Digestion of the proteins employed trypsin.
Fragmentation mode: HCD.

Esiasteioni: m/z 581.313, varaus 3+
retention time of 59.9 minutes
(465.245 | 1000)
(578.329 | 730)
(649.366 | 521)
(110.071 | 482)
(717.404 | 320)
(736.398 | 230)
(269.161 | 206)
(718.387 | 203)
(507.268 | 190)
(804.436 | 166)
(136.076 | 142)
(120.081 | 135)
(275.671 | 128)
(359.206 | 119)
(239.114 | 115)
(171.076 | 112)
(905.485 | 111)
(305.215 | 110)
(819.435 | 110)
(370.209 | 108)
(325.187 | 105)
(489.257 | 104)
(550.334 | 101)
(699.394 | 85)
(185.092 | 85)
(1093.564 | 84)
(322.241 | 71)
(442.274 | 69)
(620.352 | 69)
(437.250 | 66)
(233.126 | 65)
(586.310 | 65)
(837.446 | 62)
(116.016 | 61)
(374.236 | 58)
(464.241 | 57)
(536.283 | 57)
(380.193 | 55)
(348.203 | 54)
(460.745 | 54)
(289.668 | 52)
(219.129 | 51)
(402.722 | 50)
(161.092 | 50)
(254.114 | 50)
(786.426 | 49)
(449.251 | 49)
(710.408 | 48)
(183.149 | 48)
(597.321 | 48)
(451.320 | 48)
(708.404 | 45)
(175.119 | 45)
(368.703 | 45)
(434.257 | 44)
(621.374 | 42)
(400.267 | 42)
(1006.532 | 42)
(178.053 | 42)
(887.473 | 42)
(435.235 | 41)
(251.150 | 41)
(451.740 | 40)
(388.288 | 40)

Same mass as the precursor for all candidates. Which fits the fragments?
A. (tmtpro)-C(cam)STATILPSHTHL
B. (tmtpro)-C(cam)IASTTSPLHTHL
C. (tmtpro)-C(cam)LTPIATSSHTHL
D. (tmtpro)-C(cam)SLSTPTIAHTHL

B, (tmtpro)-C(cam)IASTTSPLHTHL. b and y ions matched to peaks: 6 for A, 16 for B, 5 for C and 4 for D.

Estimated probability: 99%
Assignments: 110.071 (imm(H)) | 185.092 (int SP) | 239.114 (int HT) | 251.150 (y2-H2O) | 269.161 (y2) | 305.215 (intact tag) | 348.203 (int PLH) | 359.206 (y6^2) | 370.209 (y3) | 402.722 (y7^2) | 435.235 (int SPLH) | 437.250 (a1) | 449.251 (int PLHT) | 465.245 (b1) | 489.257 (y4-H2O) | 507.268 (y4) | 550.334 (a2) | 578.329 (b2) | 586.310 (int PLHTH) | 620.352 (y5) | 621.374 (a3) | 649.366 (b3) | 699.394 (y6-H2O) | 708.404 (a4) | 717.404 (y6) | 718.387 (b4-H2O) | 736.398 (b4) | 786.426 (y7-H2O) | 804.436 (y7) | 819.435 (b5-H2O) | 837.446 (b5) | 887.473 (y8-H2O) | 905.485 (y8) | 1006.532 (y9) | 1093.564 (y10)